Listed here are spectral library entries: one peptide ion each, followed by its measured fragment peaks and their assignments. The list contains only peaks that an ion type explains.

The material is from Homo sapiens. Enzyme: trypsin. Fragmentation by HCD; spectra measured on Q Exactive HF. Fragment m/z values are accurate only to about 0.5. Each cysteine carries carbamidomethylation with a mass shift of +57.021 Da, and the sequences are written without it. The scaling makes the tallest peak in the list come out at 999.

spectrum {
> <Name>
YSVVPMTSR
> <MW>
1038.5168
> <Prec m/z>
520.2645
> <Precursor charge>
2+
m/z;I;annotation
175.11;105;y1+
223.15;148;a2+
233.13;178;b2-H2O+
244.13;145;y2-H2O+
251.18;151;b2+
296.13;120;y5++
332.12;359;b3-H2O+
363.29;50;y3+
421.23;41;a4+
494.15;46;y4+
573.26;45;y5-H2O+
574.29;90;y5-NH3+
591.24;999;y5+
592.34;79;y5+ 13C
690.31;218;y6+
789.43;229;y7+
876.43;181;y8+
}
Match confidence: 0.99

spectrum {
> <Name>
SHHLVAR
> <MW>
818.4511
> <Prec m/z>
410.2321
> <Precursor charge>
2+
m/z;I;annotation
175.24;381;y1+
197.12;258;a2+
207.13;91;b2-H2O+
225.06;662;b2+
246.16;127;y2+
298.24;366;y5++
344.15;274;b3-H2O+
345.29;302;y3+
362.16;136;b3+
458.27;670;y4+
459.23;155;y4+ 13C
578.31;172;y5-NH3+
595.37;999;y5+
596.38;205;y5+ 13C
}
Match confidence: 0.99

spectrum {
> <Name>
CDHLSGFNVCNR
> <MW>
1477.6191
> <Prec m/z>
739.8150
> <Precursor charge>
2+
m/z;I;annotation
175.20;159;y1+
258.07;81;b2-H2O+
272.16;67;y2-NH3+
276.13;69;b2+
385.12;58;a3+
395.11;250;b3-H2O+
413.11;547;b3+
414.19;65;b3+ 13C
432.13;92;y3-NH3+
449.13;95;y3+
498.18;102;a4+
526.20;118;b4+
645.28;63;y5-NH3+
662.26;88;y5+
809.40;64;y6+
866.37;297;y7+
867.49;56;y7+ 13C
936.41;92;y8-NH3+
953.40;999;y8+
954.30;189;y8+ 13C
1066.52;455;y9+
1067.55;93;y9+ 13C
}
Match confidence: 0.99